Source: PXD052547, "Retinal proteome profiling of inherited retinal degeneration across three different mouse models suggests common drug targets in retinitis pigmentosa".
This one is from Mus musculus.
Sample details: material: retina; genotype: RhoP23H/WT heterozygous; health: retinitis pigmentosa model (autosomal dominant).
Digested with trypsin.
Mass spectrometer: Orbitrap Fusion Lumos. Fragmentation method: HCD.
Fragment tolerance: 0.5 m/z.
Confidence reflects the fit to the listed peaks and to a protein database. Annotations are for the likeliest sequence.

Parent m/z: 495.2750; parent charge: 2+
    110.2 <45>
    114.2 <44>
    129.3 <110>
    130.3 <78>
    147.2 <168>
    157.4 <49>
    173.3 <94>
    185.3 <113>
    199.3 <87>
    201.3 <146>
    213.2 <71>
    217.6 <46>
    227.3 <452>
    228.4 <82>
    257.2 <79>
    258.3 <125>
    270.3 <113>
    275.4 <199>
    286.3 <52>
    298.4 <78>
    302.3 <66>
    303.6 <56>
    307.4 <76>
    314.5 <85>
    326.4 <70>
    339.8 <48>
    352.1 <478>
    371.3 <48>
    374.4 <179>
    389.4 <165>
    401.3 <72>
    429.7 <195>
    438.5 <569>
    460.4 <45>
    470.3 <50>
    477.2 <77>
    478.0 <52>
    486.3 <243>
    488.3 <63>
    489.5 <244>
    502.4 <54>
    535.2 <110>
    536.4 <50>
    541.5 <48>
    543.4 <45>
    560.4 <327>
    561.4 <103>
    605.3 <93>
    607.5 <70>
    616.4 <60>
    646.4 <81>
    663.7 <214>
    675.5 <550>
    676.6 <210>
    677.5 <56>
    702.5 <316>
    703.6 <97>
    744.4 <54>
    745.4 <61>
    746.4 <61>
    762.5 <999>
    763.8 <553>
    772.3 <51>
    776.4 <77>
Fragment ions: y1 +K (147.2), y2 +K (275.4), y3 +V (374.4), y4 +W (560.4), y5 +D (675.5), y6 +S (762.5), b5 (616.4), y2-H2O (257.2), y2-NH3 (258.3), y4-NH3 (543.4), precursor-H2O++ (486.3), y4 iso1 (561.4), y5 iso1 (676.6)
ID: QVSDWVKK (99%)
Error: +1.3 ppm | Explained intensity: 35% | Bond coverage: 6 of 7 | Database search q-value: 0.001 | Protein: Unconventional myosin-VIIb (Myo7b, Q99MZ6) | Protein positions: 1862-1869 | Residues the ladder does not order: Q1-V2